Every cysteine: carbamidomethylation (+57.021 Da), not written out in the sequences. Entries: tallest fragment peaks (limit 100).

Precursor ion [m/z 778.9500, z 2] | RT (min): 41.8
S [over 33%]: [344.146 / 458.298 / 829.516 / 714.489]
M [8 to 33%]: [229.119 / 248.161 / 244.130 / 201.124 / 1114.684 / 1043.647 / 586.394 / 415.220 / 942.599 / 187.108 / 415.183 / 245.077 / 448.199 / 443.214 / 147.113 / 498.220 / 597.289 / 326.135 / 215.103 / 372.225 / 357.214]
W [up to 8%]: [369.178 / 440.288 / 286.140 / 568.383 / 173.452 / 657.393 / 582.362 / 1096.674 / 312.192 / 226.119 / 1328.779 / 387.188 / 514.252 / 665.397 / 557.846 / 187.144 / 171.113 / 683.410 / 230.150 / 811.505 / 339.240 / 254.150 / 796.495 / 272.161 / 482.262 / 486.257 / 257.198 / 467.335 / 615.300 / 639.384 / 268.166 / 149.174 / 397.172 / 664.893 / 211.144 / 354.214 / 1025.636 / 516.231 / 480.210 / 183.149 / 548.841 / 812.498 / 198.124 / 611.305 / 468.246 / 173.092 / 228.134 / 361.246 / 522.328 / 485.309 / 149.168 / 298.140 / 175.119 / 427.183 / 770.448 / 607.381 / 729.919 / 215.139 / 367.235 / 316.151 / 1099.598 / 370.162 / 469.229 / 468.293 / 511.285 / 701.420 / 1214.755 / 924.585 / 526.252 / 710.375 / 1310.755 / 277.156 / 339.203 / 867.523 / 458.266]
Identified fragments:
- y(1), 147.113
- y(2), 248.161
- y(3), 361.246
- y(4), 458.298
- y(5), 586.394
- y(6), 714.489
- y(7), 829.516
- y(8), 942.599
- y(9), 1043.647
- y(9)++, 522.328
- y(10), 1114.684
- y(10)++, 557.846
- y(11)++, 607.381
- y(12), 1328.779
- y(12)++, 664.893
- b(2), 229.119
- b(3), 344.146
- b(4), 443.214
- b(5), 514.252
- b(6), 615.300
- b(9)++, 486.257
- b(10), 1099.598
- y(2)-H2O, 230.150
- y(4)-H2O, 440.288
- y(5)-H2O, 568.383
- y(7)-H2O, 811.505
- y(8)-H2O, 924.585
- y(9)-H2O, 1025.636
- y(10)-H2O, 1096.674
- y(10)-H2O++, 548.841
- b(3)-H2O, 326.135
- b(6)-H2O, 597.289
- b(7)-H2O, 710.375
- a(2), 201.124
- a(3), 316.151
- a(4), 415.220
- internal VA, 171.113
- internal AT, 173.092
- internal PI-CO, 183.149
- internal DV-CO, 187.108
- internal TI-CO, 187.144
- internal PI, 211.144
- internal DV, 215.103
- internal TI, 215.139
- internal N[Deamidated]K, 244.130
- internal ED, 245.077
- internal VAT-H2O, 254.150
- internal KK, 257.198
- internal VAT, 272.161
- internal DVA, 286.140
- internal PIT, 312.192
- internal KPI, 339.240
- internal IN[Deamidated]K, 357.214
- internal N[Deamidated]KK, 372.225
- internal DVAT, 387.188
- internal EDVA, 415.183
- internal KKPI, 467.335
- internal IN[Deamidated]KK, 485.309
- y(12)++ 13C, 665.397
Suggested sequence: VEDVATIN[Deamidated]KKPITK
Assignment confidence: confident, 99%
Not ruled out: none found
Mods: deamidation on N8
Chemical formula: C69H121N17O23
Calculated monoisotopic mass: 1555.8821 Da
Error: +2.1 ppm
Share of listed intensity explained: 82%
Cleavages seen: 12 of 13
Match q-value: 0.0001
Organism: Fusobacterium nucleatum
Residues whose order the peaks leave open: V1-E2

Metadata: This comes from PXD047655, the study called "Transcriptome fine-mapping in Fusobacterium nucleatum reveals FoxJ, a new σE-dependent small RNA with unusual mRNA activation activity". organism=Fusobacterium nucleatum subsp. nucleatum ATCC 23726. Recorded for this sample: strain: ATCC 23726; material: cells; genome: NZ_CP028109.1. Proteins were proteolysed with trypsin. How were the spectra acquired? On Orbitrap Fusion, using HCD.